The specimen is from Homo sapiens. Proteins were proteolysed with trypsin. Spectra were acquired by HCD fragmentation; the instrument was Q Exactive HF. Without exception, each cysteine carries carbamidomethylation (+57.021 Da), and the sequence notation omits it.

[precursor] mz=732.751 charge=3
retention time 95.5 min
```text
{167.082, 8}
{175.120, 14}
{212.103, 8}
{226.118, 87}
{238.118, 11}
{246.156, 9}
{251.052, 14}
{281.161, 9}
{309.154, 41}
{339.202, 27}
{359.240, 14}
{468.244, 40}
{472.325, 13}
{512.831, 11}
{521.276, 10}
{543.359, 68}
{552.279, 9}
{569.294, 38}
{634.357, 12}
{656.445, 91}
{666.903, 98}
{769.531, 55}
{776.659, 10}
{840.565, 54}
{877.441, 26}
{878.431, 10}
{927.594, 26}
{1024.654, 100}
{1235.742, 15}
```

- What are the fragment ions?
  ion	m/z
y1+	175.120
int PN	212.103
int PQ	226.118
y2+	246.156
int PPN	309.154
int LPQ	339.202
y3+	359.240
int PQLE	468.244
y4+	472.325
y10++	512.831
b5+	521.276
y5+	543.359
int PQLET	569.294
b6+	634.357
y6+	656.445
y13++	666.903
y7+	769.531
y8+	840.565
y9+	927.594
y10+	1024.654
y12+	1235.742

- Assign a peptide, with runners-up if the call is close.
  {"[Gln->pyro-Glu]-QALPQLETPPNPSALLALLAR": "almost certain"}

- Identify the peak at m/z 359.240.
  It is y3+ at m/z 359.240: the last 3 residues (LAR), charge 1+.

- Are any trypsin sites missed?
  No, none.

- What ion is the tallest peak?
  m/z 1024.654 is due to y10+, that is, the last 10 residues (PSALLALLAR), charge 1+.